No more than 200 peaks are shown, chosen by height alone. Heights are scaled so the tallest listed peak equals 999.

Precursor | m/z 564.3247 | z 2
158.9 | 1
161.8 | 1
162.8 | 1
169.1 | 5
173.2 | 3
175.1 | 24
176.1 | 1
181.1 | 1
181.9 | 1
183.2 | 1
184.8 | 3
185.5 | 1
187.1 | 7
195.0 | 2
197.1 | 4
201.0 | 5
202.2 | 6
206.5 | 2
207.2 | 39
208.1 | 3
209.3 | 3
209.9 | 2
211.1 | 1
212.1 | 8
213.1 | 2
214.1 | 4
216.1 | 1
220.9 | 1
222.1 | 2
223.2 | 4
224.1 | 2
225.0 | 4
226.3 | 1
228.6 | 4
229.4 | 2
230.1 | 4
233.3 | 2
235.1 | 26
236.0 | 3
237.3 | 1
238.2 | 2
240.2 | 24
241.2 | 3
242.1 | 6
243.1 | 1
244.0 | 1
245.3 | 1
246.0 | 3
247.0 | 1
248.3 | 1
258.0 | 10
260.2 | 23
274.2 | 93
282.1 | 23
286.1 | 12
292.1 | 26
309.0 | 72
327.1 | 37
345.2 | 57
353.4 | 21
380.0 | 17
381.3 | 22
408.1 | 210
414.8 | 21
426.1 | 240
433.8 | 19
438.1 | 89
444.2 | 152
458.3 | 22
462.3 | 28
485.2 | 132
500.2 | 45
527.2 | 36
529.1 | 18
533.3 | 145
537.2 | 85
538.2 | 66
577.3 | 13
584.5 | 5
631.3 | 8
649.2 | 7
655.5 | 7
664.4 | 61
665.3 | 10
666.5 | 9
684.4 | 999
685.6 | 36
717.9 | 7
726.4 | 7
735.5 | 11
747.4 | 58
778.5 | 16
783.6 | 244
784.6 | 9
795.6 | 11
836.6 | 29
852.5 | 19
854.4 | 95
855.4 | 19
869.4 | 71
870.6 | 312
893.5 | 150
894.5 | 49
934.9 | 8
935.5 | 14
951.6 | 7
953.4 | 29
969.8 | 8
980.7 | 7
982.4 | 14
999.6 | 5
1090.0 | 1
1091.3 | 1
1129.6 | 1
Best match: GTVSVEPAIVR (99%)
PTMs: none; Explained intensity: 53%; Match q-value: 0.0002; Source protein: Rhomboid protease GluP (gluP, P54493); Protein's organism: Bacillus subtilis; Order taken from the database: G1-T2, E6-P7, A8-I9
Peak labels:
ion	m/z
y6	684.4
y8	870.6
y7	783.6
b5	444.2
y9^2	485.2
b9	854.4
y2	274.2
b4	345.2
b4-H2O	327.1
y6 iso1	685.6
b9-H2O	836.6
b3-H2O	240.2
y1	175.1
y4	458.3
b9 iso1	855.4
y7 iso1	784.6

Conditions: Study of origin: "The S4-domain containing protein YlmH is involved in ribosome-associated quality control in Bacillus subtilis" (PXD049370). Sample source (organism): Bacillus subtilis subsp. subtilis str. 168. Sample conditions: strain: 168; material: cells; medium: LB; extract: anti-FLAG affinity pull-down, in-gel tryptic digest. Proteins were subjected to digestion with trypsin. MS instrument: Q Exactive Plus. MS2 resolution: low (0.5 m/z tolerance).